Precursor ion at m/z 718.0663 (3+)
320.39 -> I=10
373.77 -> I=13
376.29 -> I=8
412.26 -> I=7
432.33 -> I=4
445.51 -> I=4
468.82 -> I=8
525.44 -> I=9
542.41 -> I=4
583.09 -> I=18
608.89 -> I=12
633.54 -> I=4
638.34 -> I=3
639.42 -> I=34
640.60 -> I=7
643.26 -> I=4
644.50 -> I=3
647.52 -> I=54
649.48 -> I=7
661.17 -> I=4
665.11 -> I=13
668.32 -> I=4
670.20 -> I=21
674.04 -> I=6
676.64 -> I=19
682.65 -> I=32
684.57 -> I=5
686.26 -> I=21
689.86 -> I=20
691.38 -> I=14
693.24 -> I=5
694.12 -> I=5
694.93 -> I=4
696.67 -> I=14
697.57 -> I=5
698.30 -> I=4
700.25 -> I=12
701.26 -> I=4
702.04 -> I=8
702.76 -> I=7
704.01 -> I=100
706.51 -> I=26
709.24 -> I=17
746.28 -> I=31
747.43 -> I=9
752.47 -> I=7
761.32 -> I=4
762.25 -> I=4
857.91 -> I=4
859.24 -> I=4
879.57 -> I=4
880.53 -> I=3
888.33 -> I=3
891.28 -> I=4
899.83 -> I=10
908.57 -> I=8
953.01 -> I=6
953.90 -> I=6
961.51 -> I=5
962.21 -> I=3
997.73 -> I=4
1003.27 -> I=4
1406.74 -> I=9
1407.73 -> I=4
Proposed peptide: [TMT6plex]-IATGHNIIDELPP[Oxidation]C[Carbamidomethyl]K[TMT6plex]
Estimated probability: 75%
Alternative assignments: [TMT6plex]-IATGHNIIDELP[Oxidation]PC[Carbamidomethyl]K[TMT6plex] [10%]
Protein: Synaptophysin-like protein 1 (SYPL1, Q16563)
Location: 180-194
Neutral mass: 2151.177 Da
Identified fragments, taking the likeliest candidate:
373.77,y4++
376.29,y1
412.26,b6++
468.82,b7++
525.44,b8++
583.09,b9++
608.89,y8++
647.52,b10++
665.11,y9++
691.38,b5-H2O
704.01,b11++
709.24,b5
746.28,y4
747.43,y4 isotope
752.47,b12++
859.24,y5
1406.74,b11
1407.73,b11 isotope

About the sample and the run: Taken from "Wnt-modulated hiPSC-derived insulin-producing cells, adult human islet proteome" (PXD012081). This one is from Homo sapiens. Conditions of this sample: run type: fraction series; material: hiPSC-derived pancreatic endocrine cells and adult pancreatic islets (mixed in TMT pool); extract: basic pH reversed-phase peptide fraction. Digestion enzyme: trypsin. The instrument was Orbitrap Fusion, and the fragmentation method was CID. Fragment masses are of low resolution, good to about 0.5 m/z.